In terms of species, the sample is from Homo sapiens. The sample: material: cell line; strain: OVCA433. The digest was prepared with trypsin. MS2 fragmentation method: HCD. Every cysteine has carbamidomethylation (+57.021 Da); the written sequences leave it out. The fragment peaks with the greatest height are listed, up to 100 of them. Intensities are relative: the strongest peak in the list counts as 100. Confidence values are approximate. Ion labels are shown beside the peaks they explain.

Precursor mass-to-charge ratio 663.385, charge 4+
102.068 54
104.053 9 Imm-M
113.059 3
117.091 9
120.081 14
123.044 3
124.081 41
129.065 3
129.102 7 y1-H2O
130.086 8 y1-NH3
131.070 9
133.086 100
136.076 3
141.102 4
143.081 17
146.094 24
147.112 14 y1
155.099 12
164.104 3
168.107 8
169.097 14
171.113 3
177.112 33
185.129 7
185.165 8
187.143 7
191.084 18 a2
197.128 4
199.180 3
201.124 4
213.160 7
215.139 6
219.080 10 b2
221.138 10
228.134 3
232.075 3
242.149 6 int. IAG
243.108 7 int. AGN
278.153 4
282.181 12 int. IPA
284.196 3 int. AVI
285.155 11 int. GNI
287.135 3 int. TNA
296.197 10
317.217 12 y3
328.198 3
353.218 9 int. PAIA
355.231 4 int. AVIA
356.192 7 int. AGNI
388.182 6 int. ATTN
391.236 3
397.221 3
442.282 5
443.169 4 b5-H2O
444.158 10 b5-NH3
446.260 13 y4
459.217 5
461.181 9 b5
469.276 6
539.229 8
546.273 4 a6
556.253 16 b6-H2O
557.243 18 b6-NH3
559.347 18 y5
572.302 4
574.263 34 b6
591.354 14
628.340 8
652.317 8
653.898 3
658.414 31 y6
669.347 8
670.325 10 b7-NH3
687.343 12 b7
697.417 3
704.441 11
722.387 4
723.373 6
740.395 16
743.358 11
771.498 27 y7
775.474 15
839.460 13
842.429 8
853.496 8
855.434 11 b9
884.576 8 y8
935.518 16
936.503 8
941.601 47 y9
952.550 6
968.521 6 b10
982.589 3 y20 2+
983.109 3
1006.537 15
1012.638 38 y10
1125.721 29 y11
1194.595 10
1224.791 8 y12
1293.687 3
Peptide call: SMAGNIIPAIATTNAVIAGLIVLEGLK - very strong, 99%
Modifications: none
Theoretical neutral mass: 2649.5139 Da
Intensity explained: 43%
Cleavages seen: 17 of 26
Protein: SUMO-activating enzyme subunit 2 (UBA2, Q9UBT2)
Precursor neutral mass: 2649.511 Da
Probable co-eluting peptide: ITVVGVGAVGMACAISILMK (3+), giving 215.139 b2 | 278.153 y2 | 391.236 y3 | 591.354 y5 | 775.474 y7 | 1006.537 y9 | 1194.595 y11